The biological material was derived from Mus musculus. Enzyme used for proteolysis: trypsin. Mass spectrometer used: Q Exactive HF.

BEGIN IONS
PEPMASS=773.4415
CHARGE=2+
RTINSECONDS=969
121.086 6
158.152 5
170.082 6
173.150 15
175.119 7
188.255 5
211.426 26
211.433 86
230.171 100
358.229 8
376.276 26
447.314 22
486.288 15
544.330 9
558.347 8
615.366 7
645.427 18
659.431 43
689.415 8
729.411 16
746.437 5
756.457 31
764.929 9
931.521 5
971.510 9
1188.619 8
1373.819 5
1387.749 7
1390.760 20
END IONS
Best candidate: (tmt)-KGEANQNQAK(tmt)
Confidence: possible, 60%
Competing matches: K(tmt)GEANQNQAK(tmt), unlikely, 35%
Protein: Ribosome-binding protein 1 (Rrbp1, Q99PL5)
Taxon: Mus musculus
Observed mass: 1544.868 Da
Explained peaks for the leading candidate: {"230.171": "cleaved tag", "376.276": "y1", "447.314": "y2", "544.330": "b3", "558.347": "y3-NH3", "615.366": "b4", "689.415": "y4", "729.411": "b5", "764.929": "precursor-NH3++", "931.521": "y6", "971.510": "b7", "1188.619": "y9"}